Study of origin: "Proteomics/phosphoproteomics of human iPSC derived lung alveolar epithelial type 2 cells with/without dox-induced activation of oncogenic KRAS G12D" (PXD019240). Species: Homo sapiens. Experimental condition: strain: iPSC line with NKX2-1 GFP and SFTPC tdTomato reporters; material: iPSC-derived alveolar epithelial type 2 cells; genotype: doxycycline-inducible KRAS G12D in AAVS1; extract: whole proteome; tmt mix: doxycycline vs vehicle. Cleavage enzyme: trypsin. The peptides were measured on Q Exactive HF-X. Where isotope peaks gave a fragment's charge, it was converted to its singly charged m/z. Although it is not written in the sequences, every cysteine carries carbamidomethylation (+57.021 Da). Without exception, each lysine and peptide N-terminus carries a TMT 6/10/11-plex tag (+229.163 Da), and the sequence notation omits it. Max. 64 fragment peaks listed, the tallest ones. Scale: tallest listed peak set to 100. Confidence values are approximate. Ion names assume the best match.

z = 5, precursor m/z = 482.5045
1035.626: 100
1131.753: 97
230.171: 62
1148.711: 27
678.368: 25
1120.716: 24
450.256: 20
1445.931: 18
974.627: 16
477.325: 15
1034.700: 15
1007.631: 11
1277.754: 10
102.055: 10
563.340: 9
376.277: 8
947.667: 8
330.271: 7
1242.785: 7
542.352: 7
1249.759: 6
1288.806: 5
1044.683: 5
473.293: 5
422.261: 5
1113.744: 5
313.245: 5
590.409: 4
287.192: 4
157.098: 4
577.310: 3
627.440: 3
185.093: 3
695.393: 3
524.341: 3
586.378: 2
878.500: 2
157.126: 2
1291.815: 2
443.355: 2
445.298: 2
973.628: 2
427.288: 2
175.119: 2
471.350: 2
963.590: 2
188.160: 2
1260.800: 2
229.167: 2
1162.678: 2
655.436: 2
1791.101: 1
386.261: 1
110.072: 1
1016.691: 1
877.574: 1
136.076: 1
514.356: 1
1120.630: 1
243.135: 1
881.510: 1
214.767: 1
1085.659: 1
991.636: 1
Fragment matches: 376.277 -> y1 | 477.325 -> y2 | 590.409 -> y3 | 947.667 -> y4 | 1034.700 -> y5 | 1131.753 -> y6 | 1260.800 -> y7 | 287.192 -> b1 | 450.256 -> b2 | 563.340 -> b3 | 678.368 -> b4 | 1035.626 -> b5 | 1148.711 -> b6 | 1277.754 -> b7 | 1016.691 -> y5-18 | 1113.744 -> y6-18 | 1242.785 -> y7-18 | 422.261 -> a2 | 1007.631 -> a5 | 1120.716 -> a6 | 1249.759 -> a7 | 157.098 -> internal PS-28 | 185.093 -> internal PS | 243.135 -> internal LE | 427.288 -> internal SK-18 | 443.355 -> internal KL-28 | 445.298 -> internal SK | 471.350 -> internal KL | 473.293 -> internal DK | 524.341 -> internal PSK-18 | 542.352 -> internal PSK | 586.378 -> internal LDK | 655.436 -> internal PSKI | 102.055 -> E immonium | 136.076 -> Y immonium | 230.171 -> whole tag
Proposed sequence: GYLDKLEPSKITK
Probability correct: 0.99
Calculated monoisotopic mass: 2407.4862 Da
Error: -0.0 ppm
Species: Homo sapiens
Precursor neutral mass: 2407.486 Da
Stretches of unproven order: none